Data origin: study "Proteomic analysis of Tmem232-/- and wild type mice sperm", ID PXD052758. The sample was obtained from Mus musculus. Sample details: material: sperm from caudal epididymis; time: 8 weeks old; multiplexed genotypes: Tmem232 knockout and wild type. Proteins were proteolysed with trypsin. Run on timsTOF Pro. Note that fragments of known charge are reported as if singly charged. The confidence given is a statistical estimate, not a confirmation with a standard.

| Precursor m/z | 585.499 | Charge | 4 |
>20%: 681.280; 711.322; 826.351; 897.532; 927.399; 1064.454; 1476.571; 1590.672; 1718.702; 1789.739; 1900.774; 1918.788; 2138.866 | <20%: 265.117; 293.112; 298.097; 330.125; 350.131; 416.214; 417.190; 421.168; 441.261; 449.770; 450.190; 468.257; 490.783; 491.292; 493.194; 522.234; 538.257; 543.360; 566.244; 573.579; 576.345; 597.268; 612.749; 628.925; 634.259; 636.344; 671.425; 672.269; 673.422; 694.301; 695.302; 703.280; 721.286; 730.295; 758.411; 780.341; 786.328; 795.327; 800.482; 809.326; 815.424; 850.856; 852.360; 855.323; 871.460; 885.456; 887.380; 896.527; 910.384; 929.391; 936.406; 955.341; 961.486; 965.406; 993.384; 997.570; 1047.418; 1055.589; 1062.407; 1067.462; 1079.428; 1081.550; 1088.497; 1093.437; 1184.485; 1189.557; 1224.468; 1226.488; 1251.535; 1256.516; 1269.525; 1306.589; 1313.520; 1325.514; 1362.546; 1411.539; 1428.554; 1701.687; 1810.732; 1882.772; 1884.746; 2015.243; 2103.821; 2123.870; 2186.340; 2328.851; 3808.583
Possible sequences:
- SIGYEAELDHC[Carbamidomethyl]HTN[Deamidated]GGYC[Carbamidomethyl]VR [0.99]
Elemental formula: C97H143N29O35S2; Calculated mass: 2337.9743 Da; Intensity explained: 56%; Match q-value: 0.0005; Species: Mus musculus; Observed mass: 2337.967 Da; Stretches of unproven order: S1-I2, G3-Y4, G15-R20
Interpreted peaks: 265.117 int(YE-CO); 293.112 int(YE); 298.097 int(HC[Carbamidomethyl]); 417.190 y3-NH3; 493.194 int(YEAE); 573.579 y14^3; 612.749 y10^2; 672.269 y11-H2O^2; 681.280 y11^2; 694.301 y6-NH3; 711.322 y6; 786.328 y13-H2O^2; 795.327 y13^2; 809.326 y7-NH3; 826.351 y7; 850.856 y14-H2O^2; 910.384 y8-NH3; 927.399 y8; 1047.418 y9-NH3; 1064.454 y9; 1224.468 y10; 1476.571 y12; 1701.687 y14-NH3; 1718.702 y14; 1789.739 y15; 1900.774 y16-H2O; 1918.788 y16; 2138.866 y18